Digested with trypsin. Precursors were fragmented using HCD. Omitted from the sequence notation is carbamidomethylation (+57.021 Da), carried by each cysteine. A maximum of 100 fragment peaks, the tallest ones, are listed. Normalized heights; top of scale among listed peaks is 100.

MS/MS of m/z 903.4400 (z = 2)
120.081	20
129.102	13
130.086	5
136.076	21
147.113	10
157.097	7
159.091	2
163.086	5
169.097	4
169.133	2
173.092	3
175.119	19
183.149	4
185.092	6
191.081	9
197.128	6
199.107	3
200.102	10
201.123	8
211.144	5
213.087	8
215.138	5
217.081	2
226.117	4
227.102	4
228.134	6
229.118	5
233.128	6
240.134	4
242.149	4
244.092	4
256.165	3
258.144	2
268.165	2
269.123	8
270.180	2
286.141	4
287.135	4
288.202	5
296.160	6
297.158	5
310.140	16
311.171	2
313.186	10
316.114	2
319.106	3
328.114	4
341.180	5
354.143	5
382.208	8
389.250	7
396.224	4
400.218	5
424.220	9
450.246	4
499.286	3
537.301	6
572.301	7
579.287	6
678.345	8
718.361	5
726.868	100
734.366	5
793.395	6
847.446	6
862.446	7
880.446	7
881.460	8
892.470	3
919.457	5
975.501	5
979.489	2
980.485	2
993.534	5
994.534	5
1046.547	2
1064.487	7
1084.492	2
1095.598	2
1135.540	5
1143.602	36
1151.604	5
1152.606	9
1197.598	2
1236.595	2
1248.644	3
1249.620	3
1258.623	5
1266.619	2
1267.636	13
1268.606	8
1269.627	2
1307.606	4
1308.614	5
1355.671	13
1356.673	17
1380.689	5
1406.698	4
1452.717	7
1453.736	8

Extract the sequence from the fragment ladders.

Taking the precursor at m/z 903.4400 with its charge of 2+, we get a neutral mass of 1804.865 Da.

y ladder, read from the C-terminal end, beginning with water plus a proton (19.018):
y1 175.119: +156.101 = R
y3 389.250: +214.131 = tentatively L/I + T, order unknown
y? 734.366: +345.116 = unidentified residues
y? 847.446: +113.080 = L/I
y? 975.501: +128.055 = Q
y? 1046.547: +71.046 = A
y? 1143.602: +97.055 = P
y? 1258.623: +115.021 = D
y? 1355.671: +97.048 = P
y? 1452.717: +97.046 = P
Remainder from the last y ion to MH+: 353.16 = unidentified residues

b ions read from the N-terminal end; the starting point is a proton (1.007):
b1 191.081: +190.074 = F with the terminal +43.01
b2 354.143: +163.062 = Y

These steps get as far as (carb)-FYPPDPAQL[345.116 Da][214.131 Da]R, leaving the gaps open. Leu and Ile weigh the same, so both are written L.

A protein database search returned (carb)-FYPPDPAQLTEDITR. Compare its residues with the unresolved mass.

TED accounts for the 345.116 gap (calc. 345.117).
IT accounts for the 214.131 gap (calc. 214.132).
Calculated mass 1804.863 Da; observed 1804.865 Da.

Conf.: high
Peak assignments:
175.119  y1 +R
389.250  y3 +IT
734.366  y6 +TED
847.446  y7 +L
975.501  y8 +Q
1046.547  y9 +A
1143.602  y10 +P
572.301  y10^2
1258.623  y11 +D
1355.671  y12 +P
678.345  y12^2
1452.717  y13 +P
726.868  y13^2
191.081  b1 +(carb)-F
354.143  b2 +Y
718.361  y13-NH3^2
163.086  a1
169.097  int(PA)
185.092  int(PD-CO)
197.128  int(LT-H2O)
200.102  int(AQ)
201.123  int(DI-CO)
213.087  int(PD)
215.138  int(LT)
229.118  int(DI)
242.149  int(QL)
310.140  int(PPD)
313.186  int(AQL)
120.081  immonium F
136.076  immonium Y
1356.673  y12 13C